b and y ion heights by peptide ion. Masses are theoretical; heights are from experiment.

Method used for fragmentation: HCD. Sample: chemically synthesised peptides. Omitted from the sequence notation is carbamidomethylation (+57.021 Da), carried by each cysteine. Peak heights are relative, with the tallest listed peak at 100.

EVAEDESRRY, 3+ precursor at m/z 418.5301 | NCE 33
182.081 (rel. 12) [y1]
229.118 (rel. 1) [b2]
291.161 (rel. 11) [y4^2]
338.182 (rel. 3) [y2]
355.683 (rel. 24) [y5^2]
413.196 (rel. 27) [y6^2]
477.717 (rel. 37) [y7^2]
513.236 (rel. 100) [y8^2]
581.315 (rel. 3) [y4]

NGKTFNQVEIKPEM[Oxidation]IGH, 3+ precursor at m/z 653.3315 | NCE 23
156.077 (rel. 100) [y1]
699.313 (rel. 50) [y6]
829.914 (rel. 100) [y14^2]

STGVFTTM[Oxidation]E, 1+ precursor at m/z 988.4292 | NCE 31
246.108 (rel. 20) [b3]
295.096 (rel. 100) [y2]
345.177 (rel. 29) [b4]
396.144 (rel. 63) [y3]
492.245 (rel. 9) [b5]
497.191 (rel. 40) [y4]
593.293 (rel. 9) [b6]
644.260 (rel. 27) [y5]